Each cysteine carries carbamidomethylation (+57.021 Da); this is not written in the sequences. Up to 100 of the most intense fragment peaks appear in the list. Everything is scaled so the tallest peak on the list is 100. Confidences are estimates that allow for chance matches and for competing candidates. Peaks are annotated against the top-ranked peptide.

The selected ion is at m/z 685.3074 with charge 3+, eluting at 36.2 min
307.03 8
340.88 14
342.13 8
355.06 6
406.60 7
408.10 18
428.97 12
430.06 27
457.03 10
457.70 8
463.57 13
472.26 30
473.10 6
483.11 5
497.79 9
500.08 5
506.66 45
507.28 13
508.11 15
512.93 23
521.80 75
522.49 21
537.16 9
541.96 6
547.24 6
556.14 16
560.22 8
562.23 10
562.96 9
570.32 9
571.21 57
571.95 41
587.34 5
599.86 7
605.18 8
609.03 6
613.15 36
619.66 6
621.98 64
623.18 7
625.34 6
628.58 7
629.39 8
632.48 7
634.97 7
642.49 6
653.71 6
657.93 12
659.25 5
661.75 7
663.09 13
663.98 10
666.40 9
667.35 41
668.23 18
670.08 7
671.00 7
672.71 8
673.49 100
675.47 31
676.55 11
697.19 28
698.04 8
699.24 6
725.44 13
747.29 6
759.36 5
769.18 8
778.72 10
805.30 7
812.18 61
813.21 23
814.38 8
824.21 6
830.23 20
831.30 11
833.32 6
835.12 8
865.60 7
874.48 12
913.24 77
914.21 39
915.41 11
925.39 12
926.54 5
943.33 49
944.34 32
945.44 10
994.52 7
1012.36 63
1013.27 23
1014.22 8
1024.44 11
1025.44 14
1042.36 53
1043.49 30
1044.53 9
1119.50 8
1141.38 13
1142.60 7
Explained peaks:
307.03 y2 +CK
408.10 y3 +T
537.16 y4 +E
697.19 y5 +C
812.18 y6 +D
913.24 y7 +T
457.03 y7 2+
1012.36 y8 +V
506.66 y8 2+
556.14 y9 2+ +V
613.15 y10 2+ +L
500.08 b4
830.23 b8
943.33 b9 +L
472.26 b9 2+
1042.36 b10 +V
521.80 b10 2+
1141.38 b11 +V
571.21 b11 2+
621.98 b12 2+ +T
759.36 b14 2+ +DC
874.48 b16 2+ +ET
483.11 b4-NH3
1024.44 b10-H2O
562.23 b11-H2O 2+
698.04 y5 iso1
831.30 b8 iso1
914.21 y7 iso1
944.34 b9 iso1
1013.27 y8 iso1
1043.49 b10 iso1
Peptide call: QIEESGADLVVTDCETCK (prob. 80%); else QIEESGADIVVTDCETCK (prob. 20%)
Leucine and isoleucine cannot be told apart here.

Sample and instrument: Organisms in this study: Escherichia coli and Salmonella enterica subsp. enterica serovar Typhimurium. enzyme=trypsin. Fragment m/z values are accurate only to about 0.5.